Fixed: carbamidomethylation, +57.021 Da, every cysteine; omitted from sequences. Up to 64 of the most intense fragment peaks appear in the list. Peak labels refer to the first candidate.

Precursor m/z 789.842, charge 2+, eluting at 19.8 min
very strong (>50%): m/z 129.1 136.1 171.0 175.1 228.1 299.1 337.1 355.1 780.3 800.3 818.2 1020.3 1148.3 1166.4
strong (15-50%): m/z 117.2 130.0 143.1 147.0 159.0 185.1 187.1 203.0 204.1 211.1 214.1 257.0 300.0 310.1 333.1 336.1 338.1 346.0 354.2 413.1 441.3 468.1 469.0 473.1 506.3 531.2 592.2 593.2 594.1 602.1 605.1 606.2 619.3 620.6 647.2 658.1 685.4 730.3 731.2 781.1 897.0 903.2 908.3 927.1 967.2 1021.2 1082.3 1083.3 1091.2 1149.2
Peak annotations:
  129.1 y1-H2O
  136.1 imm(Y)
  143.1 a2
  147.0 y1
  171.0 b2
  310.1 y2
  413.1 b4-H2O
  473.1 y3
  602.1 y4
  731.2 y5
  818.2 y6
  1091.2 y8
  1148.3 y9
  1149.2 y9 isotope
Sequence: VAMEGCLSEEYYK
Confidence: 0.99
Next best: -
Theoretical neutral mass: 1577.6742 Da
Intensity explained: 24%
Bond coverage: 9 of 12
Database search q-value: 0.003
Organism: Drosophila melanogaster
Measured neutral mass: 1577.669 Da

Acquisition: Species in the dataset: Drosophila melanogaster and Homo sapiens. Recorded for this sample: strain: S2. Cleaved with trypsin. Instrument of acquisition: Orbitrap Fusion. Fragments were measured at unit resolution, so match them within 0.5 m/z.